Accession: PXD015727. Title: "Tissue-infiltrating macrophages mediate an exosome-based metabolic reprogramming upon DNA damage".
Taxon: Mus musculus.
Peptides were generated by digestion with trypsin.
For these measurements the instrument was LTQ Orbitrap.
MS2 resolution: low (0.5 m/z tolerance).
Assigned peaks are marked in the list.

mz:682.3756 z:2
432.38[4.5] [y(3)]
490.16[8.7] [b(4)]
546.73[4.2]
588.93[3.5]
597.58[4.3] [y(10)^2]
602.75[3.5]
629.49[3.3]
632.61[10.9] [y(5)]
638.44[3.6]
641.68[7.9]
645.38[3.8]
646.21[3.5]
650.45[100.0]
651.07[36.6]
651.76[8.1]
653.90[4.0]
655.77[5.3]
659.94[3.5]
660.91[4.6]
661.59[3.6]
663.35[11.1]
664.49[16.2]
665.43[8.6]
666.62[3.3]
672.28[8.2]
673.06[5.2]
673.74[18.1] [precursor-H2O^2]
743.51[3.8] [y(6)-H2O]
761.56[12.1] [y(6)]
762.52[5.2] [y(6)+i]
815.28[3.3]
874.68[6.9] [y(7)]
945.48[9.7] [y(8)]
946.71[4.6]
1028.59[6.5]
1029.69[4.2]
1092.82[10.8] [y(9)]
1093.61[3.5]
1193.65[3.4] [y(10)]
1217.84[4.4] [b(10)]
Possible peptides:
1) (+57.02)-ITM(+15.99)AIETVREK (prob. 85%)
2) something else (prob. 15%)
Mods: carbamidomethylation on the N-terminus and oxidation on M3
Theoretical neutral mass: 1362.7177 Da
Explained intensity: 27%
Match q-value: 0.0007
Measured neutral mass: 1362.737 Da